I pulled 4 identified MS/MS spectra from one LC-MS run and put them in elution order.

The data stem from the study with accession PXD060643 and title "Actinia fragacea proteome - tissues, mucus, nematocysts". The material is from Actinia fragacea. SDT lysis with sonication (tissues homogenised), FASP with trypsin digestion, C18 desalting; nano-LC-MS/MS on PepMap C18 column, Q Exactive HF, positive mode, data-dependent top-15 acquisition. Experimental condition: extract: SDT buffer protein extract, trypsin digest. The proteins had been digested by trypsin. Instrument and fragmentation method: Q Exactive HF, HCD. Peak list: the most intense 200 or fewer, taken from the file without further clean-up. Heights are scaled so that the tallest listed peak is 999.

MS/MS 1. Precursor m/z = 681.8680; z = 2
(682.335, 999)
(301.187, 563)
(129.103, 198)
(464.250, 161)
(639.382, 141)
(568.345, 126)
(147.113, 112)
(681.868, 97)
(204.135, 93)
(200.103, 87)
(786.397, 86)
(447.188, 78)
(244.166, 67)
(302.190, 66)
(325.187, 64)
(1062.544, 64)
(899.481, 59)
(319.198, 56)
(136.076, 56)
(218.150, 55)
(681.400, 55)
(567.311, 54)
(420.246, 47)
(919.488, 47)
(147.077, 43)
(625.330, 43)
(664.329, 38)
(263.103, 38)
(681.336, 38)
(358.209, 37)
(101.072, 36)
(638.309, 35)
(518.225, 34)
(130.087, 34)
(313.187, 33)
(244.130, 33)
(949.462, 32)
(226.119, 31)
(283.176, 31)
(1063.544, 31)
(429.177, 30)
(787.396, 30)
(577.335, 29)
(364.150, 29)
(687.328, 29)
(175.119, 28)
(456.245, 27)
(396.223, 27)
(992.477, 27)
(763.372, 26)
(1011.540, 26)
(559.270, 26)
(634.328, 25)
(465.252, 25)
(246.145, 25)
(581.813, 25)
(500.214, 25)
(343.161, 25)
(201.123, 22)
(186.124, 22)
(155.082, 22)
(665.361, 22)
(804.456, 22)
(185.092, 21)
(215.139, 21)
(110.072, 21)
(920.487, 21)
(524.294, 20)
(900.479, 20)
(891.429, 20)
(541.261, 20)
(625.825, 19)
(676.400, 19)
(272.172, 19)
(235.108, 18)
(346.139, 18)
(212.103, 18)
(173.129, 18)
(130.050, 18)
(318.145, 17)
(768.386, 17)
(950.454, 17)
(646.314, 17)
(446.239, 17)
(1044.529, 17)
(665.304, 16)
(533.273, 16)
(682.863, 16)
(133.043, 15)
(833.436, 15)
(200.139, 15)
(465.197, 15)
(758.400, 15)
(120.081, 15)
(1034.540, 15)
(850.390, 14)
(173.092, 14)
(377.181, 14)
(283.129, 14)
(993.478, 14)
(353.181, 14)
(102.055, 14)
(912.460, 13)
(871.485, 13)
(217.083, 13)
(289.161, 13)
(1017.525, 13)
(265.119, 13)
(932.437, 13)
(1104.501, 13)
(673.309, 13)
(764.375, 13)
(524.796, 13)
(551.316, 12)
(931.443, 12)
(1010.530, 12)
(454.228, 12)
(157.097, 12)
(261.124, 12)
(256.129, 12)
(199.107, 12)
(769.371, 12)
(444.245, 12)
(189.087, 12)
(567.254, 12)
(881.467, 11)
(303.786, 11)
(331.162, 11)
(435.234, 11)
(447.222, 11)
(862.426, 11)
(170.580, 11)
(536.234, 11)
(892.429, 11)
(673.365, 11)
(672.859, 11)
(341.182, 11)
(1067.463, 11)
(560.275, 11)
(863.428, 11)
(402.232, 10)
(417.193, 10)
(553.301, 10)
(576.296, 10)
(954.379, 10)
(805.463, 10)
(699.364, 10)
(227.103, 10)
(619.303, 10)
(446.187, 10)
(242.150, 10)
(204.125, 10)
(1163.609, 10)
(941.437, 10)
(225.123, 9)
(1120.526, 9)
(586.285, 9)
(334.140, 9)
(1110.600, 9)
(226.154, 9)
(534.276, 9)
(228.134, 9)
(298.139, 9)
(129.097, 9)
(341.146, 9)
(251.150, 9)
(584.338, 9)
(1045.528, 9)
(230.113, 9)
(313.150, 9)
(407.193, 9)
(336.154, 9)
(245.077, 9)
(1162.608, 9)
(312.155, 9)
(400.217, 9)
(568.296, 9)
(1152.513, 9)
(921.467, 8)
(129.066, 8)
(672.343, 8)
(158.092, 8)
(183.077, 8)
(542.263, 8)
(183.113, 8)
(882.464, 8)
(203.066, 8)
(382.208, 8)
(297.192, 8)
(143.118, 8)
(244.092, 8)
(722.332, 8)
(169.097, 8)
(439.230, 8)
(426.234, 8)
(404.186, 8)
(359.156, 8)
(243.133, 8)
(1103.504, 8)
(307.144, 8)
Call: LSDKDQVIYPGK (near certain, 99%)
Mods: none
Molecular formula: C61H99N15O20
Peaks accounted for: 301.187 -> y_3, 129.103 -> y_1-H2O, 464.250 -> y_4, 147.113 -> y_1, 681.868 -> p 2+, 204.135 -> y_2, 786.397 -> b_7, 302.190 -> y_3 M+1, 1062.544 -> b_9, 899.481 -> b_8, 136.076 -> imm(Y), 919.488 -> y_8, 625.330 -> y_11 2+, 101.072 -> imm(Q), 130.087 -> y_1-NH3, 283.176 -> y_3-H2O, 1063.544 -> b_9 M+1, 787.396 -> b_7 M+1, 577.335 -> y_5, 687.328 -> b_6, 456.245 -> int DQVI, 559.270 -> b_5, 465.252 -> y_4 M+1, 581.813 -> y_10 2+, 343.161 -> int DQV, 201.123 -> b_2, 186.124 -> y_2-H2O, 804.456 -> y_7, 920.487 -> y_8 M+1, 524.294 -> y_9 2+, 900.479 -> b_8 M+1, 541.261 -> b_5-H2O, 676.400 -> y_6, 173.129 -> a_2, 318.145 -> int YPG, 768.386 -> b_7-H2O, 446.239 -> y_4-H2O, 1044.529 -> b_9-H2O, 758.400 -> a_7, 871.485 -> a_8, 524.796 -> y_9 2+ M+1, 769.371 -> b_7-NH3, 444.245 -> b_4, 881.467 -> b_8-H2O, 331.162 -> int SDK, 447.222 -> y_4-NH3, 673.365 -> p-H2O 2+ M+1, 672.859 -> p-H2O 2+, 560.275 -> b_5 M+1, 805.463 -> y_7 M+1, 446.187 -> int SDKD, 1163.609 -> y_10 M+1, 298.139 -> b_3-H2O, 1045.528 -> b_9-H2O M+1, 313.150 -> int SDK-H2O, 1162.608 -> y_10, 542.263 -> b_5-H2O M+1, 183.113 -> b_2-H2O, 882.464 -> b_8-H2O M+1, 426.234 -> b_4-H2O, 359.156 -> int DKD

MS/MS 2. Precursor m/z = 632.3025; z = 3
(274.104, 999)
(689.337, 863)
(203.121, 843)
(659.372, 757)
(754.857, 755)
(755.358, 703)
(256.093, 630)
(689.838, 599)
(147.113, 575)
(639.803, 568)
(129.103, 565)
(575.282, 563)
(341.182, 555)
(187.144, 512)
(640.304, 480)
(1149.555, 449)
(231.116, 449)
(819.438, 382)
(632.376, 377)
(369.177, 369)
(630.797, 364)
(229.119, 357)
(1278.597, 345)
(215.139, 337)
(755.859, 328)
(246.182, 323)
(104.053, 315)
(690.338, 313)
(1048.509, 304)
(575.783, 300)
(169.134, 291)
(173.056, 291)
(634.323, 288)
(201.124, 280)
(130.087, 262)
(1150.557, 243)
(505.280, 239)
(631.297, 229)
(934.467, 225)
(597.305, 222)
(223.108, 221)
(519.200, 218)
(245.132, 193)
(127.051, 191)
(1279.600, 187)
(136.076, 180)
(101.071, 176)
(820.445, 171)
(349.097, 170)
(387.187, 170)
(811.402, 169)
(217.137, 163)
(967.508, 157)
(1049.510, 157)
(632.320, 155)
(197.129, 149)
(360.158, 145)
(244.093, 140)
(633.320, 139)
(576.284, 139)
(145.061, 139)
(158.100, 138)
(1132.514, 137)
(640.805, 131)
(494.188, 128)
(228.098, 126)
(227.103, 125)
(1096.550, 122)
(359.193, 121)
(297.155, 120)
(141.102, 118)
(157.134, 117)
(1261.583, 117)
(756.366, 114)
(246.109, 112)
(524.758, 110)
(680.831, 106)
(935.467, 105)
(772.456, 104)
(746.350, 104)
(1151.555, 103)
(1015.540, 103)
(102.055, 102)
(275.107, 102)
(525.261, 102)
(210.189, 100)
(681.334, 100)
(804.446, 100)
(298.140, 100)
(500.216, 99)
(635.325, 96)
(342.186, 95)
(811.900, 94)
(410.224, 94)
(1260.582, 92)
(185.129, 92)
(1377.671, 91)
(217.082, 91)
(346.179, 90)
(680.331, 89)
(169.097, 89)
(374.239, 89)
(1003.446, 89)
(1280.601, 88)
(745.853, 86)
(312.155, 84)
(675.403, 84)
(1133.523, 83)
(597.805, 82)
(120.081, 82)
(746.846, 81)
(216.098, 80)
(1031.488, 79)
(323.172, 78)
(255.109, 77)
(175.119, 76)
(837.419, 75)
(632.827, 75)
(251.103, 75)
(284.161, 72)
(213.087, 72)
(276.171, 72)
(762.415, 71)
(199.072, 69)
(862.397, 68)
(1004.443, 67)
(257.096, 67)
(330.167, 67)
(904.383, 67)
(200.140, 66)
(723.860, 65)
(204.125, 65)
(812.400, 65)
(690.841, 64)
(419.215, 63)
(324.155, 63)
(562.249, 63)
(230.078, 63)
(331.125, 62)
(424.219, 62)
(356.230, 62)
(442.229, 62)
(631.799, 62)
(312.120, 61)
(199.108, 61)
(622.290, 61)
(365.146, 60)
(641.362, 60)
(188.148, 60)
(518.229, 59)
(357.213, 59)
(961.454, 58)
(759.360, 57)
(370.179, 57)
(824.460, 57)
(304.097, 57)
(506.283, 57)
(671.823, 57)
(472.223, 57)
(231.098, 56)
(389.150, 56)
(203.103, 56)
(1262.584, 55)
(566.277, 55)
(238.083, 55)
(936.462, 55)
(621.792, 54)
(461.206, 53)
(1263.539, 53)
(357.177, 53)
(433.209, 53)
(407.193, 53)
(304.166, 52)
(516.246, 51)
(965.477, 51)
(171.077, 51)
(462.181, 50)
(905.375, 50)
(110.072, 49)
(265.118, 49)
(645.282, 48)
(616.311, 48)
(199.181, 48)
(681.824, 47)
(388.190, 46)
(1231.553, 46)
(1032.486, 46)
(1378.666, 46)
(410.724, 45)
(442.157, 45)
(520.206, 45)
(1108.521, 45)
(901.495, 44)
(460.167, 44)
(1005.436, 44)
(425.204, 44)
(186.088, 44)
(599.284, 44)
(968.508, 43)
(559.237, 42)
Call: GDTLMVETNDGKEMQVK (near certain, 99%)
Mods: none
Molecular formula: C77H131N21O30S2
Peaks accounted for: 274.104 -> b_3, 689.337 -> y_12 2+, 203.121 -> int MV-CO, 754.857 -> y_13 2+, 755.358 -> y_13 2+ M+1, 256.093 -> b_3-H2O, 689.838 -> y_12 2+ M+1, 147.113 -> y_1, 639.803 -> y_11 2+, 129.103 -> y_1-H2O, 575.282 -> y_10 2+, 187.144 -> int TL-CO, 640.304 -> y_11 2+ M+1, 1149.555 -> y_10, 231.116 -> int MV, 819.438 -> y_7, 369.177 -> b_4-H2O, 229.119 -> int VE, 1278.597 -> y_11, 215.139 -> int TL, 755.859 -> y_13 2+ M+2, 246.182 -> y_2, 104.053 -> imm(M), 690.338 -> y_12 2+ M+2, 1048.509 -> y_9, 575.783 -> y_10 2+ M+1, 173.056 -> b_2, 634.323 -> y_5, 201.124 -> int VE-CO, 130.087 -> y_1-NH3, 1150.557 -> y_10 M+1, 505.280 -> y_4, 934.467 -> y_8, 245.132 -> int LM, 1279.600 -> y_11 M+1, 101.071 -> imm(Q), 820.445 -> y_7 M+1, 387.187 -> b_4, 811.402 -> y_14 2+, 217.137 -> int LM-CO, 1049.510 -> y_9 M+1, 197.129 -> int TL-H2O, 360.158 -> int MVE, 576.284 -> y_10 2+ M+2, 145.061 -> a_2, 640.805 -> y_11 2+ M+2, 359.193 -> a_4, 1261.583 -> b_12, 756.366 -> y_13 2+ M+3, 246.109 -> a_3, 524.758 -> y_9 2+, 680.831 -> y_12-NH3 2+, 935.467 -> y_8 M+1, 746.350 -> y_13-H2O 2+ M+1, 1151.555 -> y_10 M+2, 102.055 -> imm(E), 275.107 -> b_3 M+1, 525.261 -> y_9 2+ M+1, 681.334 -> y_12-NH3 2+ M+1, 500.216 -> b_5-H2O, 635.325 -> y_5 M+1, 811.900 -> y_14 2+ M+1, 410.224 -> y_7 2+, 1260.582 -> y_11-H2O, 1377.671 -> y_12, 217.082 -> int DT, 346.179 -> int TLM, 680.331 -> y_12-H2O 2+, 374.239 -> y_3, 1280.601 -> y_11 M+2, 745.853 -> y_13-H2O 2+, 312.155 -> int DTL-H2O, 746.846 -> y_13-H2O 2+ M+2, 216.098 -> int TN, 1031.488 -> y_9-NH3, 213.087 -> int ET-H2O, 762.415 -> y_6, 199.072 -> int DT-H2O, 257.096 -> b_3-H2O M+1, 330.167 -> int DTL, 204.125 -> int MV-CO M+1, 812.400 -> y_14 2+ M+2, 690.841 -> y_12 2+ M+3, 230.078 -> int ND, 331.125 -> int TND, 356.230 -> y_3-H2O, 622.290 -> b_12-H2O 2+, 188.148 -> int TL-CO M+1, 518.229 -> b_5, 357.213 -> y_3-NH3, 370.179 -> b_4-H2O M+1, 506.283 -> y_4 M+1, 231.098 -> int ET, 389.150 -> int EMQ, 203.103 -> int ET-CO, 1262.584 -> b_12 M+1, 566.277 -> y_10-H2O 2+, 936.462 -> y_8 M+2, 461.206 -> int DTLM, 516.246 -> y_9-NH3 2+, 616.311 -> y_5-H2O, 388.190 -> b_4 M+1, 1032.486 -> y_9-NH3 M+1, 1378.666 -> y_12 M+1, 410.724 -> y_7 2+ M+1, 460.167 -> int ETND, 599.284 -> b_6-H2O

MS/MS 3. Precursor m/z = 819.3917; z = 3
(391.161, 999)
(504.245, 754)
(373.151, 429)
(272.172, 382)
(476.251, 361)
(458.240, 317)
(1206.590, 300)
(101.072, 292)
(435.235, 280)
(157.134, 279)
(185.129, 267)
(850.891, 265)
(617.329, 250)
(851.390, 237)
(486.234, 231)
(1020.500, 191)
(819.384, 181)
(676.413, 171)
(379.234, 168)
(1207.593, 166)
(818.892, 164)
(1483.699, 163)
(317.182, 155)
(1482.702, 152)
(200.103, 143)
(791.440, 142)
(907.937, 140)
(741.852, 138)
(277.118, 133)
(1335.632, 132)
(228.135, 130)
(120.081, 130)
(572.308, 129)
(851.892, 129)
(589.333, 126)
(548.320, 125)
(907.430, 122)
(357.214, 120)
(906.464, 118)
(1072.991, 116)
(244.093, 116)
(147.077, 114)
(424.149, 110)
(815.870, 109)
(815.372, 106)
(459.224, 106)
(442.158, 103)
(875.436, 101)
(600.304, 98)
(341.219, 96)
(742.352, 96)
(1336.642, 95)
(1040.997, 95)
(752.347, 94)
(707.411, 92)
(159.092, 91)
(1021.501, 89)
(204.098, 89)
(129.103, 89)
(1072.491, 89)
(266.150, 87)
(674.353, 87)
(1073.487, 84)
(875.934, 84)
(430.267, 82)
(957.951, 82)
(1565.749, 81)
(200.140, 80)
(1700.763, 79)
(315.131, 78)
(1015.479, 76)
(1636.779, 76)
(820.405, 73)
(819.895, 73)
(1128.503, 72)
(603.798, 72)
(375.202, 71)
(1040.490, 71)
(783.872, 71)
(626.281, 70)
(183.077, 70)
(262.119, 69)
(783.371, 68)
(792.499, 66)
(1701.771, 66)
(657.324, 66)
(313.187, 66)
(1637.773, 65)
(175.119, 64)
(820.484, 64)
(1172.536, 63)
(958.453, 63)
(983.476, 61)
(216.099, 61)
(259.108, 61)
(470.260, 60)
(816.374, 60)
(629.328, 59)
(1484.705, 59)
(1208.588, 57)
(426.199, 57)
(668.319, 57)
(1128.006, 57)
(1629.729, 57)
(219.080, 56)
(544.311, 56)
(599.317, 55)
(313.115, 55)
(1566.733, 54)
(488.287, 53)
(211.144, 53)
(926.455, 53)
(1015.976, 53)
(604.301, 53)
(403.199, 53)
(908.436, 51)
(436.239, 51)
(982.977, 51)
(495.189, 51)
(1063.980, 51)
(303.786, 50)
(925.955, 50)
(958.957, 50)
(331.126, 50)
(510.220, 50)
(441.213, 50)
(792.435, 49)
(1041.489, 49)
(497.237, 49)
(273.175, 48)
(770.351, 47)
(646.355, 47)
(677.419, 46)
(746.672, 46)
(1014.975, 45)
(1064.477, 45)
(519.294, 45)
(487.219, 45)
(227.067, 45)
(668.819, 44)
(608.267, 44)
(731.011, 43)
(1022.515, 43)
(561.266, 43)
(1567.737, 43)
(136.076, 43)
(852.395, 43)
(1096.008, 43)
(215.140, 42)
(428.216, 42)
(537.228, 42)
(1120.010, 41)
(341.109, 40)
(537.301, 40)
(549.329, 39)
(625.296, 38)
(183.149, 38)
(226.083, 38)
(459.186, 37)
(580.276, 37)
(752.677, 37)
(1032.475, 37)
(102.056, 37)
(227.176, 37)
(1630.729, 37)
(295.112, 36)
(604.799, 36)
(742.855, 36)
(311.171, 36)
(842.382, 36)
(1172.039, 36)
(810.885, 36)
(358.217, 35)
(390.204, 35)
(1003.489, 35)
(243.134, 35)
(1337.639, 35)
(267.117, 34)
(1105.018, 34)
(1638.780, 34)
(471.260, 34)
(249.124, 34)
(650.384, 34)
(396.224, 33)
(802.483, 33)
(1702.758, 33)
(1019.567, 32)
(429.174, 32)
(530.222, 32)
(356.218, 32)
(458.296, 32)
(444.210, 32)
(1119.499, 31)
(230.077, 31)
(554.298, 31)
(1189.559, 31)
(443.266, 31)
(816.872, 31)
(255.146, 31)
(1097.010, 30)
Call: IAQDNTLAM(ox)FEWNDDKLYPR (near certain, 99%)
Mods: oxidation on M9
Molecular formula: C109H162N28O35S
Peaks accounted for: 272.172 -> y_2, 1206.590 -> y_9, 101.072 -> imm(Q), 435.235 -> y_3, 157.134 -> a_2, 185.129 -> b_2, 850.891 -> y_13 2+, 851.390 -> y_13 2+ M+1, 1020.500 -> y_8, 819.384 -> p 3+, 676.413 -> y_5, 1207.593 -> y_9 M+1, 818.892 -> y_13-CH4SO 2+, 1483.699 -> y_11 M+1, 1482.702 -> y_11, 791.440 -> y_6, 907.937 -> y_14 2+ M+1, 741.852 -> y_11 2+, 1335.632 -> y_10, 120.081 -> imm(F), 851.892 -> y_13 2+ M+2, 548.320 -> y_4, 907.430 -> y_14 2+, 357.214 -> int DKL, 906.464 -> y_7, 1072.991 -> y_17 2+ M+1, 815.870 -> y_12 2+ M+1, 815.372 -> y_12 2+, 875.436 -> y_14-CH4SO 2+, 742.352 -> y_11 2+ M+1, 1336.642 -> y_10 M+1, 1040.997 -> y_17-CH4SO 2+ M+1, 159.092 -> imm(W), 1021.501 -> y_8 M+1, 1072.491 -> y_17 2+, 266.150 -> y_4-NH3 2+, 1073.487 -> y_17 2+ M+2, 875.934 -> y_14-CH4SO 2+ M+1, 957.951 -> y_15 2+, 1700.763 -> y_13, 315.131 -> int AQD, 1015.479 -> y_16 2+ M+1, 1636.779 -> y_13-CH4SO, 1128.503 -> y_18-NH3 2+ M+1, 603.798 -> y_9 2+, 1040.490 -> y_17-CH4SO 2+, 783.872 -> y_12-CH4SO 2+ M+1, 626.281 -> b_6-NH3, 783.371 -> y_12-CH4SO 2+, 1701.771 -> y_13 M+1, 313.187 -> b_3, 1637.773 -> y_13-CH4SO M+1, 175.119 -> y_1, 1172.536 -> y_19 2+ M+1, 958.453 -> y_15 2+ M+1, 983.476 -> y_16-CH4SO 2+ M+1, 816.374 -> y_12 2+ M+2, 1484.705 -> y_11 M+2, 1208.588 -> y_9 M+2, 668.319 -> y_10 2+, 1128.006 -> y_18-NH3 2+, 1629.729 -> y_12, 313.115 -> int DNT-H2O, 926.455 -> y_15-CH4SO 2+ M+1, 1015.976 -> y_16 2+ M+2, 604.301 -> y_9 2+ M+1, 908.436 -> y_14 2+ M+2, 436.239 -> y_3 M+1, 982.977 -> y_16-CH4SO 2+, 495.189 -> int AM(ox)FE, 1063.980 -> y_17-NH3 2+, 925.955 -> y_15-CH4SO 2+, 958.957 -> y_15 2+ M+2, 331.126 -> int DNT, 273.175 -> y_2 M+1, 677.419 -> y_5 M+1, 1014.975 -> y_16 2+, 1064.477 -> y_17-NH3 2+ M+1, 668.819 -> y_10 2+ M+1, 136.076 -> imm(Y), 852.395 -> y_13 2+ M+3, 428.216 -> b_4, 625.296 -> b_6-H2O, 459.186 -> int QDNT, 102.056 -> imm(E), 1630.729 -> y_12 M+1, 604.799 -> y_9 2+ M+2, 742.855 -> y_11 2+ M+2, 842.382 -> y_13-NH3 2+, 1172.039 -> y_19 2+, 358.217 -> int DKL M+1, 1003.489 -> y_8-NH3, 1337.639 -> y_10 M+2, 1638.780 -> y_13-CH4SO M+2, 396.224 -> y_6 2+, 429.174 -> int AQDN, 444.210 -> int DNTL, 1189.559 -> y_9-NH3, 816.872 -> y_12 2+ M+3, 255.146 -> y_2-NH3

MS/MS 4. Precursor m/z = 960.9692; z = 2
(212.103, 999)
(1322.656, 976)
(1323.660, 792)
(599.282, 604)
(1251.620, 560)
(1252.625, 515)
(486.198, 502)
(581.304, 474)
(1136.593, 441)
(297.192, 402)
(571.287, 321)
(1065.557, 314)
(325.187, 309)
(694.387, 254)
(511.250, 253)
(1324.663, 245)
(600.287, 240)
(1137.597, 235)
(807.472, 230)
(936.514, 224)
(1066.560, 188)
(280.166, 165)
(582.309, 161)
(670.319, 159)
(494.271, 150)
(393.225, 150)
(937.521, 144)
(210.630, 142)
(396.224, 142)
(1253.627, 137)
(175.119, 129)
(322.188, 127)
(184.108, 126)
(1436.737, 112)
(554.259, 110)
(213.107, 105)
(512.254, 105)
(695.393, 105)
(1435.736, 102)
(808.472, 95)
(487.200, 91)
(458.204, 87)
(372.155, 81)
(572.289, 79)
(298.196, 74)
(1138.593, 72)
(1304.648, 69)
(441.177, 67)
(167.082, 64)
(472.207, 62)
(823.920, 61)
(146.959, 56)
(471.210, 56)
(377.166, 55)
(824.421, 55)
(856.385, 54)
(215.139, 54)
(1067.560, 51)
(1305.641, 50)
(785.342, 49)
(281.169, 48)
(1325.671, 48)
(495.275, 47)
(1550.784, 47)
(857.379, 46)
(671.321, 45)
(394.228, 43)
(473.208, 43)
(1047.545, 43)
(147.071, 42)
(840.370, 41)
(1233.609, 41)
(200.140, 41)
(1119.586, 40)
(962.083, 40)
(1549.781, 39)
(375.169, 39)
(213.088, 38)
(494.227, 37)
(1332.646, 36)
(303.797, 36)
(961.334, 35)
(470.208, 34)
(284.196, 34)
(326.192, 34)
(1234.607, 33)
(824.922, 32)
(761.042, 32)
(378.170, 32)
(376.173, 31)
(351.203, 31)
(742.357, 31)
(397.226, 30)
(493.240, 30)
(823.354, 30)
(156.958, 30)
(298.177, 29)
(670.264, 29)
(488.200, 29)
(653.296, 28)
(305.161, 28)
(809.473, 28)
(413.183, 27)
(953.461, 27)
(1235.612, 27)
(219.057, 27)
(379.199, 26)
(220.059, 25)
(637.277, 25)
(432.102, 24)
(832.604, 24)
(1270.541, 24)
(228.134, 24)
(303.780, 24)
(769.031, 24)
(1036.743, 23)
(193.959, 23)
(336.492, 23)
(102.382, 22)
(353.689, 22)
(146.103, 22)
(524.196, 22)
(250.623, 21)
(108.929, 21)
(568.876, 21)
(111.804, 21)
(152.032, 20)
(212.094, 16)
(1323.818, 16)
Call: (pyro)-QYPNIADAEELLSTAFR (near certain, 99%)
Mods: cyclisation to pyroglutamate on the N-terminus
Molecular formula: C86H129N21O29
Peaks accounted for: 212.103 -> int PN, 1322.656 -> y_12, 1323.660 -> y_12 M+1, 599.282 -> b_5, 1251.620 -> y_11, 1252.625 -> y_11 M+1, 486.198 -> b_4, 581.304 -> y_5, 1136.593 -> y_10, 571.287 -> a_5, 1065.557 -> y_9, 325.187 -> int PNI, 694.387 -> y_6, 511.250 -> int PNIAD, 1324.663 -> y_12 M+2, 600.287 -> b_5 M+1, 1137.597 -> y_10 M+1, 807.472 -> y_7, 936.514 -> y_8, 1066.560 -> y_9 M+1, 582.309 -> y_5 M+1, 670.319 -> b_6, 494.271 -> y_4, 393.225 -> y_3, 937.521 -> y_8 M+1, 396.224 -> int PNIA, 1253.627 -> y_11 M+2, 175.119 -> y_1, 322.188 -> y_2, 184.108 -> int PN-CO, 1436.737 -> y_13 M+1, 213.107 -> int PN M+1, 512.254 -> int PNIAD M+1, 695.393 -> y_6 M+1, 1435.736 -> y_13, 808.472 -> y_7 M+1, 487.200 -> b_4 M+1, 458.204 -> a_4, 372.155 -> b_3, 572.289 -> a_5 M+1, 1138.593 -> y_10 M+2, 1304.648 -> y_12-H2O, 823.920 -> y_15 2+, 824.421 -> y_15 2+ M+1, 856.385 -> b_8, 1067.560 -> y_9 M+2, 1305.641 -> y_12-H2O M+1, 785.342 -> b_7, 1325.671 -> y_12 M+3, 495.275 -> y_4 M+1, 1550.784 -> y_14 M+1, 671.321 -> b_6 M+1, 394.228 -> y_3 M+1, 1047.545 -> y_9-H2O, 1233.609 -> y_11-H2O, 200.140 -> int NI-CO, 1549.781 -> y_14, 326.192 -> int PNI M+1, 1234.607 -> y_11-H2O M+1, 824.922 -> y_15 2+ M+2, 397.226 -> int PNIA M+1, 488.200 -> b_4 M+2, 653.296 -> b_6-NH3, 305.161 -> y_2-NH3, 809.473 -> y_7 M+2, 1235.612 -> y_11-H2O M+2, 228.134 -> int NI